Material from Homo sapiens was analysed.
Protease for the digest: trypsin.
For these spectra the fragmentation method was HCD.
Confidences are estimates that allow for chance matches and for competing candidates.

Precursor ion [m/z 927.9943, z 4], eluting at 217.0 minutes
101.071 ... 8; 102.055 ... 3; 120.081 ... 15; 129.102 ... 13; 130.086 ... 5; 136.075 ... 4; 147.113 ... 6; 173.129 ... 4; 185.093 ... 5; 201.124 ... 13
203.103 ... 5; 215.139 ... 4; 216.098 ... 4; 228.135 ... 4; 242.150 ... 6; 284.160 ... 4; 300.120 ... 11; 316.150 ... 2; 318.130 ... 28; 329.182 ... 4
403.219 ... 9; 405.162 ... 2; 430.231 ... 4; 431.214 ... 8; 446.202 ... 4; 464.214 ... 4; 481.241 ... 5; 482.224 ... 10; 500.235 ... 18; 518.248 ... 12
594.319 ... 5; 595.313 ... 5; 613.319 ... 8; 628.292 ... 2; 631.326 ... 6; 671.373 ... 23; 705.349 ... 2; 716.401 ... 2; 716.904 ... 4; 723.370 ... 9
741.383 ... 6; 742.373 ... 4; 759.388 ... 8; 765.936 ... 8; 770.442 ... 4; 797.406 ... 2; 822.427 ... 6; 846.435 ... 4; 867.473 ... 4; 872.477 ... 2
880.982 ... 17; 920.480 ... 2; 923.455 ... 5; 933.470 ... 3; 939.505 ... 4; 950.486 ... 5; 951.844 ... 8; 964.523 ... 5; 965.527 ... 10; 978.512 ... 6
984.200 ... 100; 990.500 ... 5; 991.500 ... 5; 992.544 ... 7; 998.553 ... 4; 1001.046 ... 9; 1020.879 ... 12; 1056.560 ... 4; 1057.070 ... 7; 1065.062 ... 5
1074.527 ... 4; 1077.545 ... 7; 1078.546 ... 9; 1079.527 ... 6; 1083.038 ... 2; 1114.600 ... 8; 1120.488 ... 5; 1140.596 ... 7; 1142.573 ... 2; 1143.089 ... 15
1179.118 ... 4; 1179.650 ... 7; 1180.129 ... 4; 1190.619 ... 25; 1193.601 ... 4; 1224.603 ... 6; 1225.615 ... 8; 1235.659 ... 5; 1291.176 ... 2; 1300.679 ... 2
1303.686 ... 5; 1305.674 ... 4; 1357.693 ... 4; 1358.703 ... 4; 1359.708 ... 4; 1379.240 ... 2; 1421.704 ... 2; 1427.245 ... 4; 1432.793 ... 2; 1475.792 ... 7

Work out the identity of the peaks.
m/z 101.07: imm Q
m/z 102.06: imm E
m/z 129.10: y(1)-H2O
m/z 130.09: y(1)-NH3
m/z 147.11: y(1)
m/z 173.13: internal IS-CO
m/z 185.09: b(2)-H2O
m/z 201.12: internal IS
m/z 203.10: b(2)
m/z 228.14: internal VQ
m/z 242.15: internal IQ
m/z 300.12: b(3)-H2O
m/z 316.15: internal DIS
m/z 318.13: b(3)
m/z 329.18: internal SIQ
m/z 403.22: a(4)
m/z 431.21: b(4)
m/z 481.24: internal PPSAQ
m/z 500.24: b(5)-H2O
m/z 518.25: b(5)
m/z 613.32: b(6)-H2O
m/z 631.33: b(6)
m/z 671.37: y(7)
m/z 716.40: y(14)^2
m/z 716.90: y(14)^2+i
m/z 741.38: b(7)-H2O
m/z 742.37: b(7)-NH3
m/z 759.39: b(7)
m/z 765.94: y(15)^2
m/z 770.44: y(8)
m/z 951.84: y(28)^3
m/z 964.52: y(10)
m/z 965.53: y(19)^2
m/z 984.20: y(29)^3
m/z 992.54: y(20)-NH3^2
m/z 1001.05: y(20)^2
m/z 1056.56: y(21)-NH3^2
m/z 1057.07: y(21)-NH3^2+i
m/z 1065.06: y(21)^2
m/z 1114.60: y(22)^2
m/z 1179.12: y(23)^2
m/z 1190.62: y(12)
m/z 1235.66: y(24)^2
m/z 1291.18: y(25)-NH3^2
m/z 1303.69: y(13)
m/z 1427.25: y(28)^2
m/z 1475.79: y(29)^2

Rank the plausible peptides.
TTDISIQPPSAQLEVQAGQVDVKLPEGHVPEGAGLK [near certain, 99%]

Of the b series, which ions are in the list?
b2, b3, b4, b5, b6 and b7.

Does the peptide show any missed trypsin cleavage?
Cleavage was missed after K23, for a total of 1.

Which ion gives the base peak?
m/z 984.200 is labelled y(29)^3, which refers to the last 29 residues (PPSAQLEVQAGQVDVKLPEGHVPEGAGLK), charge 3+.